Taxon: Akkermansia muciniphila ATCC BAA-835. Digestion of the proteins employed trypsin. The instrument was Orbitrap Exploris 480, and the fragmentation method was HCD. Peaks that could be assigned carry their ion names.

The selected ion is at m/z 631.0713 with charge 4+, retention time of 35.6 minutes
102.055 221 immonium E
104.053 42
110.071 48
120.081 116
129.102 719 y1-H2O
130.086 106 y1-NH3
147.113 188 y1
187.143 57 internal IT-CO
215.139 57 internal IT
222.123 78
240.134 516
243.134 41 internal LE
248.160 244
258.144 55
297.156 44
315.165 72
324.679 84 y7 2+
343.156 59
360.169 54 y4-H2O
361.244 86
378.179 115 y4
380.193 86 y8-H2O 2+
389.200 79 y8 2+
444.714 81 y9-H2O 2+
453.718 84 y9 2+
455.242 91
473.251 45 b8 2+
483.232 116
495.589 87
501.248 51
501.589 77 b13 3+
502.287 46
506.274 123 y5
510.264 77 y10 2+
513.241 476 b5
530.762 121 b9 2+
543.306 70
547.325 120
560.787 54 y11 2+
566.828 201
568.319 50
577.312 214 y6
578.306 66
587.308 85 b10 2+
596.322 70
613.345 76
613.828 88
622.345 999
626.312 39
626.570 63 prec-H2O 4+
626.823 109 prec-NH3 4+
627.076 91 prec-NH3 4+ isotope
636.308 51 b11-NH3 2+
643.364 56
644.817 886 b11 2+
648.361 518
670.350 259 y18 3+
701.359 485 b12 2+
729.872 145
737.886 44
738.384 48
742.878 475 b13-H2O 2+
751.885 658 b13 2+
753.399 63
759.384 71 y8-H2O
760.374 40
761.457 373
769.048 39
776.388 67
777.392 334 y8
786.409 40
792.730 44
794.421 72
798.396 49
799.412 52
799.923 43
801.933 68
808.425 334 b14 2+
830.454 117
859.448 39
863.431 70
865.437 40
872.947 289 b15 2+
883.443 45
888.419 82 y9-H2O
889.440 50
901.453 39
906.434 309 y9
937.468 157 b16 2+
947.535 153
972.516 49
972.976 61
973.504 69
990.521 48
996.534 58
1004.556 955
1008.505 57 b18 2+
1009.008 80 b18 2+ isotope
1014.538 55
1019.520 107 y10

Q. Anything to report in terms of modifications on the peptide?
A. No modification to report.

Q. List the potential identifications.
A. {"RPGSDLRYDLDITLEEAAKGCAK": 0.99}
Apparently also in the isolation window: EKGWLTWITK, charge 2, m/z 631.36; its peaks: y2 248.160, b2 258.144, b3 315.165, y3 361.244, b4 501.248, y4 547.325, y6 761.457, b7 901.453, y7 947.535, y8 1004.556, b8 1014.538